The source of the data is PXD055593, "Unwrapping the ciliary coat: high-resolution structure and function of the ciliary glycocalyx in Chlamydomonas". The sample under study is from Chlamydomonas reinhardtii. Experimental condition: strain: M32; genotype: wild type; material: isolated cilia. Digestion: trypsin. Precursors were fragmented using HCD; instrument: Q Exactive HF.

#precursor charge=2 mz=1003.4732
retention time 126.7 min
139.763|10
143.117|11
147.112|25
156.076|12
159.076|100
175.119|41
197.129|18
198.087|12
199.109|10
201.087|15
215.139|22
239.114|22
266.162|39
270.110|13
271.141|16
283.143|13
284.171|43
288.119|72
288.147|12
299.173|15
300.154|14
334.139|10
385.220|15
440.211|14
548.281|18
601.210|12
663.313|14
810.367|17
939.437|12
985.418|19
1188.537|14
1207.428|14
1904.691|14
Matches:
  SAEIGVNFYQSFDYTHK, probability 99%
PTMs: none
Monoisotopic mass: 2004.9218 Da
Error: +5.0 ppm
Backbone bonds with an ion: 9 of 16
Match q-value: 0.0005
Protein match: Pyruvate kinase (CHLRE_05g234700v5, A0A2K3DST4)
Position in protein: 1609-1625
Precursor neutral mass: 2004.932 Da
Residues the ladder does not order: S1-A2, I4-F8, Y9-S11
Marked peaks: 147.112 -> y1, 284.171 -> y2, 385.220 -> y3, 548.281 -> y4, 663.313 -> y5, 810.367 -> y6, 1188.537 -> y9, 159.076 -> b2, 288.119 -> b3, 266.162 -> y2-H2O, 270.110 -> b3-H2O, 440.211 -> b5-H2O, 201.087 -> int AE, 239.114 -> int TH, 271.141 -> int GVN, 300.154 -> int EIG